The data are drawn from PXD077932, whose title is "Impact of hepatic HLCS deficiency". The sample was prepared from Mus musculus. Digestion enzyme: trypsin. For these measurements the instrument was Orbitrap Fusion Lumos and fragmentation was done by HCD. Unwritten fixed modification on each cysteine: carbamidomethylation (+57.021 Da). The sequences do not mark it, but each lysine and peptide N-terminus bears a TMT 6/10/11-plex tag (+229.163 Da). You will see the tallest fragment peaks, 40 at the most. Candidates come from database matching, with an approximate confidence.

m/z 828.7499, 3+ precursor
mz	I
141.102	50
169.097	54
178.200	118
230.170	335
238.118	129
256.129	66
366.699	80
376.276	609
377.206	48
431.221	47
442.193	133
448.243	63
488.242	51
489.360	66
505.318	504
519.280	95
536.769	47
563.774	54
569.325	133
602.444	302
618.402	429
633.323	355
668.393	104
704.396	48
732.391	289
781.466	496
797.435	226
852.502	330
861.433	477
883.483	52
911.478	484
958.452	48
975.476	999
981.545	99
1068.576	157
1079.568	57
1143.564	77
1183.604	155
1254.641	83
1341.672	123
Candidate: M[Oxidation]AANVENPASADSEAYIEK - 0.99
PTMs: oxidation on M1
Monoisotopic mass: 2483.2256 Da
Intensity explained: 90%
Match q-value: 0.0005
Precursor neutral mass: 2483.228 Da
Ions assigned: y1 (376.276); y2 (505.318); y3 (618.402); y4 (781.466); y5 (852.502); y6 (981.545); y7 (1068.576); y8 (1183.604); y9 (1254.641); y10 (1341.672); b1 (377.206); b2 (448.243); b3 (519.280); b4 (633.323); b5 (732.391); b6 (861.433); b7 (975.476); b9 (1143.564); b4-CH4SO (569.325); b5-CH4SO (668.393); b6-CH4SO (797.435); b7-CH4SO (911.478); b7-NH3 (958.452); b9-CH4SO (1079.568); a5 (704.396); int. PA-CO (141.102); int. PA (169.097); int. PAS-H2O (238.118); int. PAS (256.129); int. PASAD (442.193); cleaved tag (230.170)